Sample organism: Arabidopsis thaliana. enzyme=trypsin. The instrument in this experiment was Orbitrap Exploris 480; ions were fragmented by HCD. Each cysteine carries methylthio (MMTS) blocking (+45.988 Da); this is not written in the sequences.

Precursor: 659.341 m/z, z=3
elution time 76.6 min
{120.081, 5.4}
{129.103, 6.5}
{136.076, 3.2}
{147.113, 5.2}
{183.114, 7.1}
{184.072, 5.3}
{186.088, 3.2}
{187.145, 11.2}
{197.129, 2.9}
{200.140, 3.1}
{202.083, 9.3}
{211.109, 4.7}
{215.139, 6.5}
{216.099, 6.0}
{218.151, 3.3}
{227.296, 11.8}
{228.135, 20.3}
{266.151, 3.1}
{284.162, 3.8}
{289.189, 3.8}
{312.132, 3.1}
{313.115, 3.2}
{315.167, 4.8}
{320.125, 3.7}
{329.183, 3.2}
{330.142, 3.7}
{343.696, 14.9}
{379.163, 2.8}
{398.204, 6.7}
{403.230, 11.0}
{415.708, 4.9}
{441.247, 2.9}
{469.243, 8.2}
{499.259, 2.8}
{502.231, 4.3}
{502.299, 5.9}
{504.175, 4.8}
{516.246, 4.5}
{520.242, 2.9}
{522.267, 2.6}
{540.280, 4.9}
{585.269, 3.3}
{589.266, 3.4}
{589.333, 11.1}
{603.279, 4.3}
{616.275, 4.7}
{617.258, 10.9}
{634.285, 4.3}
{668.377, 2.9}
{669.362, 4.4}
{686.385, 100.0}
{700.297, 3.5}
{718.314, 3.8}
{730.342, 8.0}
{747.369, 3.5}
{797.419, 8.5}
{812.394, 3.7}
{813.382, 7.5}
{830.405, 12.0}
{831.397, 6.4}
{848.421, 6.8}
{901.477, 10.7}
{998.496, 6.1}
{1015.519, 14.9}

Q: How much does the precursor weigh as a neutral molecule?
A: M = (m/z − 1.00728) × 3 = 1975.001 Da.

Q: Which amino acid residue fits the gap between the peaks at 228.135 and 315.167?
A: The step is 87.032; serine (S) has residue mass 87.032 and matches it.

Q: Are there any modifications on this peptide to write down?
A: Yes, modified as follows: deamidation on N4.

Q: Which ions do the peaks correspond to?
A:
147.113	y1 +K
218.151	y2 +A
289.189	y3 +A
403.230	y4 +N
502.299	y5 +V
589.333	y6 +S
686.385	y7 +P
343.696	y7^2
901.477	y9 +SQ
1015.519	y10 +N
228.135	b2 +IN
315.167	b3 +S
634.285	b6 +N[Deamidated]GF
747.369	b7 +L
848.421	b8 +T
129.103	y1-H2O
668.377	y7-H2O
669.362	y7-NH3
797.419	y8-NH3
998.496	y10-NH3
499.259	y10-H2O^2
211.109	b2-NH3
616.275	b6-H2O
617.258	b6-NH3
730.342	b7-NH3
830.405	b8-H2O
831.397	b8-NH3
200.140	a2
184.072	int NS-H2O
186.088	int NA
187.145	int LT-CO
197.129	int LT-H2O
202.083	int NS
215.139	int LT
216.099	int SQ
266.151	int PSV-H2O
284.162	int PSV
312.132	int NSQ-H2O
320.125	int N[Deamidated]GF
329.183	int TIN
330.142	int NSQ
398.204	int PSVN
469.243	int PSVNA
540.280	int PSVNAA
120.081	imm F

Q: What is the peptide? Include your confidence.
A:
#1 INSN[Deamidated]GFLTINSQPSVNAAK (confidence 95%)

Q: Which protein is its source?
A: Methylenetetrahydrofolate reductase (NADH) 1 (MTHFR1, Q9SE60), residues 431 to 449 (shared; other genes: 1).

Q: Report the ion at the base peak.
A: mz=686.385; ion=y7; description=the last 7 residues (PSVNAAK), charge 1+

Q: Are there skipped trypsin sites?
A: None were missed.

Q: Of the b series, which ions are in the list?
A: b2, b3, b6, b7 and b8.